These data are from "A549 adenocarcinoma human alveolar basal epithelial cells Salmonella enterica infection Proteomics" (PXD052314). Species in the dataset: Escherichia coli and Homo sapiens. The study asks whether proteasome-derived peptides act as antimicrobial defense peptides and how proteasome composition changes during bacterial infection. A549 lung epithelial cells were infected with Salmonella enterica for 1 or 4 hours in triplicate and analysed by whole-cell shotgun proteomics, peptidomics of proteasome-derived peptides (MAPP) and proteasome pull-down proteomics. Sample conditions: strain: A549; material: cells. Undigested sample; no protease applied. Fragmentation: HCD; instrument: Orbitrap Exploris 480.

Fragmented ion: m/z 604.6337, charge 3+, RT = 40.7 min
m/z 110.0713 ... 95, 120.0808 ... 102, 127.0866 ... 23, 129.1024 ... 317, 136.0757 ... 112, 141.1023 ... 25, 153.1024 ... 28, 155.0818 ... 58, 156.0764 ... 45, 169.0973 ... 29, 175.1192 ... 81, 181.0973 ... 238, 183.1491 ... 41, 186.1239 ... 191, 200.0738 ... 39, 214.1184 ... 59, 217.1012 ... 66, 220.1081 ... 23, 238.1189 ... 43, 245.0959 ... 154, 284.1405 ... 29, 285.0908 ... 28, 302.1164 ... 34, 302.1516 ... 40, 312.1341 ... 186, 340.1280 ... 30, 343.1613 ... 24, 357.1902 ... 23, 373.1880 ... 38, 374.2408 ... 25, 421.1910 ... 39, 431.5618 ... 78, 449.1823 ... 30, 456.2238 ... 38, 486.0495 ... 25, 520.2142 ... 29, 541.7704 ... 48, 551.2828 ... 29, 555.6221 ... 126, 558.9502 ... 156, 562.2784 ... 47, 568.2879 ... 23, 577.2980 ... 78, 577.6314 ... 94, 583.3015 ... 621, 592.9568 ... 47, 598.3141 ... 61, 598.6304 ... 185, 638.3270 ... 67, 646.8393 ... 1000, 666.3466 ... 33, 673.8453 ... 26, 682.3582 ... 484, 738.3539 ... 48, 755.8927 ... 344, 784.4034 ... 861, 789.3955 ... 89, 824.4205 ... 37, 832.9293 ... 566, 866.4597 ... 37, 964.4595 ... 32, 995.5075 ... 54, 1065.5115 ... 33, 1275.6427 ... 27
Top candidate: M(ox)PGFAPLTSRGSQQYR
Match probability: 0.99
Elemental formula: C78H122N24O24S
Monoisotopic mass: 1810.8785 Da
Error: +0.5 ppm
Share of listed intensity explained: 74%
Bond coverage: 9 of 15
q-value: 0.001
Annotation: immonium F = 120.0808, int(PG-CO) = 127.0866, immonium Y = 136.0757, int(AP-CO) = 141.1023, int(PG) = 155.0818, int(AP) = 169.0973, y1 = 175.1192, b2-CH4SO = 181.0973, a2 = 217.1012, b3-CH4SO = 238.1189, b2 = 245.0959, b3 = 302.1164, int(PGF) = 302.1516, int(PGFA) = 373.1880, a4 = 421.1910, b4 = 449.1823, b5-CH4SO = 456.2238, y9++ = 541.7704, y15+++ = 555.6221, parent-CH4SO+++ = 583.3015, y10++ = 598.3141, parent-H2O+++ = 598.6304, y11-NH3++ = 638.3270, y11++ = 646.8393, y12-NH3++ = 673.8453, y12++ = 682.3582, y6 = 738.3539, y13++ = 755.8927, y14++ = 784.4034, y15-NH3++ = 824.4205, y15++ = 832.9293, y8-NH3 = 964.4595, y9-NH3 = 1065.5115, y11-NH3 = 1275.6427